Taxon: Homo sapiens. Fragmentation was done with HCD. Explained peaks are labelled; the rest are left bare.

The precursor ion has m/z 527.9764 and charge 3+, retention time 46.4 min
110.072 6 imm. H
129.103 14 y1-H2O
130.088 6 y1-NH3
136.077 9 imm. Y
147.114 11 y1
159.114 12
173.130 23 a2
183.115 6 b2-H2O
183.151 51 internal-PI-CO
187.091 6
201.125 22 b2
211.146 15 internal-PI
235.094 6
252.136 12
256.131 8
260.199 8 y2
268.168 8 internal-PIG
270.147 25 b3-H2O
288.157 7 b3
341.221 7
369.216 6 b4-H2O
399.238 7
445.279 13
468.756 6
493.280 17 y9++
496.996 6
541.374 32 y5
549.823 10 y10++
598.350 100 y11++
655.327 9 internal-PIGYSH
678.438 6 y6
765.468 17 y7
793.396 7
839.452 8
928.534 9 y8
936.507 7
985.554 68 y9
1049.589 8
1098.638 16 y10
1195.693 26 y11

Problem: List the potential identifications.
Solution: ISSVPIGYSHPALLK (0.99)

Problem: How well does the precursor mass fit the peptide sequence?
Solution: theoretical_mz=527.9715; error=+9.3 ppm.

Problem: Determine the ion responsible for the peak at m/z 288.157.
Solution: The peak at m/z 288.157 is b3: the first 3 residues (ISS), charge 1+.

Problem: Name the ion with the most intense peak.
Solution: For m/z 598.350, the assignment is y11++: the last 11 residues (PIGYSHPALLK), charge 2+.

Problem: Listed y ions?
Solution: y1, y2, y5, y6, y7, y8, y9, y10 and y11.